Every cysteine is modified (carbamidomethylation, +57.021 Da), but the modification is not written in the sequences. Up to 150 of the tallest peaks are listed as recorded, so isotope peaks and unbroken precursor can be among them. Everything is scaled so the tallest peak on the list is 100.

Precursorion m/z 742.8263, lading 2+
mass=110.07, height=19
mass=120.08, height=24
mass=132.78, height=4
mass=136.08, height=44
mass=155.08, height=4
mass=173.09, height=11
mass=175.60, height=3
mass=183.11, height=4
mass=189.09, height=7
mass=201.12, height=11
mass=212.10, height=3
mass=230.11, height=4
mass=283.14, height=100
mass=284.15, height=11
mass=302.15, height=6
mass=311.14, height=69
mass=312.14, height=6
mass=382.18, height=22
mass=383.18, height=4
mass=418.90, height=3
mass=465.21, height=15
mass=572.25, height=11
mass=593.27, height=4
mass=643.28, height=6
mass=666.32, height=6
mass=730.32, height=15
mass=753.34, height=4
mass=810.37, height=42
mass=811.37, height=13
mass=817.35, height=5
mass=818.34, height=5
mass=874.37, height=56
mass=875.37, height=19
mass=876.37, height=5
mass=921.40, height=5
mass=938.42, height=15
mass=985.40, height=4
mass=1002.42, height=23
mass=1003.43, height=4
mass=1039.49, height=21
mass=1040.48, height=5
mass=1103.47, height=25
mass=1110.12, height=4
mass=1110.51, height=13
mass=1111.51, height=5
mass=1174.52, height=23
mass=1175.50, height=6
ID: YFATQGSSASYM(+15.99)R
Assignment confidence: 0.99
Alternative assignments: n/a
Precursor mass error: -1.4 ppm; Intensity explained: 85%; Cleavages seen: 8 of 12; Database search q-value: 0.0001; Residues whose order the peaks leave open: Y1-F2, S10-R13
Fragment assignments: 283.14 [a2], 311.14 [b2], 874.37 [y8], 136.08 [Imm-Y], 810.37 [y8-CH4SO], 1103.47 [y10], 120.08 [Imm-F], 1002.42 [y9], 1174.52 [y11], 382.18 [b3], 875.37 [y8 isotope], 938.42 [y9-CH4SO], 730.32 [y6], 465.21 [b4-H2O], 811.37 [y8-CH4SO isotope], 1110.51 [y11-CH4SO], 284.15 [a2 isotope], 572.25 [y4], 173.09 [internal AT], 666.32 [y6-CH4SO], 643.28 [y5], 312.14 [b2 isotope], 1111.51 [y11-CH4SO isotope], 817.35 [y7], 876.37 [y8 2nd isotope], 155.08 [internal AT-H2O], 230.11 [internal TQ], 985.40 [y9-NH3], 1003.43 [y9 isotope], 593.27 [b5-H2O], 383.18 [b3 isotope], 212.10 [internal TQ-H2O]

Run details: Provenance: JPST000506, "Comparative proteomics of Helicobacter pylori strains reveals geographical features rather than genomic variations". Recorded for this sample: organism: Helicobacter pylori. Enzyme: trypsin.